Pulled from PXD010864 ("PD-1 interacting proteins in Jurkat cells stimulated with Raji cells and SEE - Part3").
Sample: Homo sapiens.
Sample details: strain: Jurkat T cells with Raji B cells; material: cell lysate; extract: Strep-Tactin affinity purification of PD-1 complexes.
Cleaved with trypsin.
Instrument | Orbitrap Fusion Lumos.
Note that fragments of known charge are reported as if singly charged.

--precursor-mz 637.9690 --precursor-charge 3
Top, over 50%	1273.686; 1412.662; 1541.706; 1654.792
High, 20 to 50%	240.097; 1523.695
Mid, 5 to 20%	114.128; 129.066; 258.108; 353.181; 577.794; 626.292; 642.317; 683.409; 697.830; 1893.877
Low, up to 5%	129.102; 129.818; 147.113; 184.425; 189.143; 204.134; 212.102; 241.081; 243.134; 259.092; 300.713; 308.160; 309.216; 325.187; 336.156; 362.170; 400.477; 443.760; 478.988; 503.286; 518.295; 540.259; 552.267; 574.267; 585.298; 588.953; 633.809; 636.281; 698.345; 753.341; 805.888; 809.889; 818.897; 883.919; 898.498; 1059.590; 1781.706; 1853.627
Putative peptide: EQLEEEEEAKH[Carbamidomethyl]NLEK
Probability: 0.40
Other contenders: EQLEEEEEAK[Carbamidomethyl]HNLEK (0.15); EQLEEEE[Carbamidomethyl]EAKHNLEK (0.10); EQLEEEEE[Carbamidomethyl]AKHNLEK (0.10)
Observed mass: 1910.885 Da
Annotation for the first candidate: y13 = 1654.792 | y12 = 1541.706 | y11 = 1412.662 | y12-H2O = 1523.695 | b2-H2O = 240.097 | b3-H2O = 353.181 | y10(2+) = 642.317 | b2 = 258.108 | y11-H2O(2+) = 697.830 | y9(2+) = 577.794 | y1 = 147.113 | int. LE = 243.134 | y13-H2O(2+) = 818.897 | int. EE = 259.092 | y4 = 503.286 | y13(3+) = 552.267 | y1-H2O = 129.102 | b2-NH3 = 241.081